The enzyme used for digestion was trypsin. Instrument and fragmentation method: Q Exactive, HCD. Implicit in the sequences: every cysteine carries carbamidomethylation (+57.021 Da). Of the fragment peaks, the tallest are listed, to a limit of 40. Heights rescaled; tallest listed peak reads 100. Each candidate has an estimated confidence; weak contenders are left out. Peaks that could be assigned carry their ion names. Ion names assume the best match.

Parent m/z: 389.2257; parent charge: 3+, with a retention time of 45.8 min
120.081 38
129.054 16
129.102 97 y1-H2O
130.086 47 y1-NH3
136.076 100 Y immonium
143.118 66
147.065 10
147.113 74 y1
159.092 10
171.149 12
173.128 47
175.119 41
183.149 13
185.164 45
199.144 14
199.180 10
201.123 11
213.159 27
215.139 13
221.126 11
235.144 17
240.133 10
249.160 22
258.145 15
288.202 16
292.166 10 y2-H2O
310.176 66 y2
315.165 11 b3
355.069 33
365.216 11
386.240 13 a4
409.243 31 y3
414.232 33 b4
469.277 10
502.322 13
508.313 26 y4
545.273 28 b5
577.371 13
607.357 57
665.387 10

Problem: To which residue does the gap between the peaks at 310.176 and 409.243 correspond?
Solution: Peak-to-peak difference 99.067; matches valine (V), residue mass 99.068.

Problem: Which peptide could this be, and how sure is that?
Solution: KGEVMIVVYK - 98%

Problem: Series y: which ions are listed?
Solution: y1, y2, y3 and y4.

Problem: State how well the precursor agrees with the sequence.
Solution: Calculated m/z: 389.2265; error: -2.1 ppm.

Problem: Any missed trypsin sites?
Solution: Yes, 1: after K1.

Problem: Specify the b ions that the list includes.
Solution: b3, b4 and b5.